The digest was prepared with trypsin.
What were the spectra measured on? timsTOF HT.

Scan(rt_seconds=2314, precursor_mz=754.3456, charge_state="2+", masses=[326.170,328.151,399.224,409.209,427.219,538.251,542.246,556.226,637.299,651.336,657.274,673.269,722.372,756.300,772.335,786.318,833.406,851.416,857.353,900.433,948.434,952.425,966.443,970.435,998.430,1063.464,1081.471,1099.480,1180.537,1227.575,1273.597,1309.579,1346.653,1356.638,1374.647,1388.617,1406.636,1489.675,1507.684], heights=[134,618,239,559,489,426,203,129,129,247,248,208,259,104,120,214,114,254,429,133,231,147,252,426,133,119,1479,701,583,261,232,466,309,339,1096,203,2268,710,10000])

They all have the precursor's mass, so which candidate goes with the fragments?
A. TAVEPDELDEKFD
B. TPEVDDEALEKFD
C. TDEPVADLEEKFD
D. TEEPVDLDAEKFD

Best fit: B
For the b and y ions, the match counts are 7 for A, 20 for B, 9 for C and 8 for D.

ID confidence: 0.99
Peak annotations:
* 326.17 = internal PEV
* 328.15 = b3
* 399.22 = a4
* 409.21 = y3
* 427.22 = b4
* 538.25 = y4
* 542.25 = b5
* 556.23 = internal PEVDD
* 651.34 = y5
* 657.27 = b6
* 722.37 = y6
* 786.32 = b7
* 833.41 = y7-H2O
* 851.42 = y7
* 857.35 = b8
* 948.43 = y8-H2O
* 952.43 = b9-H2O
* 966.44 = y8
* 970.44 = b9
* 1063.46 = y9-H2O
* 1081.47 = y9
* 1099.48 = b10
* 1180.54 = y10
* 1227.58 = b11
* 1309.58 = y11
* 1346.65 = a12
* 1356.64 = b12-H2O
* 1374.65 = b12
* 1388.62 = y12-H2O
* 1406.64 = y12
* 1507.68 = precursor